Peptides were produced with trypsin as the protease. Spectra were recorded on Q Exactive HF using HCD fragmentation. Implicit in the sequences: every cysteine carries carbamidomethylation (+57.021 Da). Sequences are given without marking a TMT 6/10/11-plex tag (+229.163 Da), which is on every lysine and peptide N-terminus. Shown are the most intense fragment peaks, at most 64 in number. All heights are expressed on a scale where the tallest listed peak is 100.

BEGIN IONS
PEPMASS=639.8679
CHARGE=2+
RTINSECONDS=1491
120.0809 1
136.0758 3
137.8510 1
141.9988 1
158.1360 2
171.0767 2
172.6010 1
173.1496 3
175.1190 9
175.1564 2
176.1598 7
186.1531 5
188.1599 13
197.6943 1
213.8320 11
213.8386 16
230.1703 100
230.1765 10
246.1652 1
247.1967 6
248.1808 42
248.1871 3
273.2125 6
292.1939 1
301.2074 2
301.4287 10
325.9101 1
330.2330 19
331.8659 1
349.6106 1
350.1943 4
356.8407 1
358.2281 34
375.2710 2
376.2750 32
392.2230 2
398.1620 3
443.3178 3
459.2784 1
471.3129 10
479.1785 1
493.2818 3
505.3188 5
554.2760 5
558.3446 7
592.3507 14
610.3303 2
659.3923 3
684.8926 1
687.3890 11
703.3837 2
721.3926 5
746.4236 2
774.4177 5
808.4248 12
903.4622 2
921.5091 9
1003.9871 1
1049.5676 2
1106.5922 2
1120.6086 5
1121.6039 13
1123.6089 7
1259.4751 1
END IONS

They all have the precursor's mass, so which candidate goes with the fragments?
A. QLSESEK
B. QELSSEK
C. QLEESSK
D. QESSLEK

The answer is QLSESEK, option A. Matches (b and y ions) = 12 for A, 8 for B, 6 for C and 6 for D.

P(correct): 0.99
Ions assigned:
230.17: cleaved tag
358.23: b1
376.28: y1
330.23: a1
592.35: y3
808.42: y5
687.39: b4
471.31: b2
921.51: y6
558.34: b3
721.39: y4
505.32: y2
774.42: b5
443.32: a2
659.39: a4
903.46: b6
703.38: y4-H2O
746.42: a5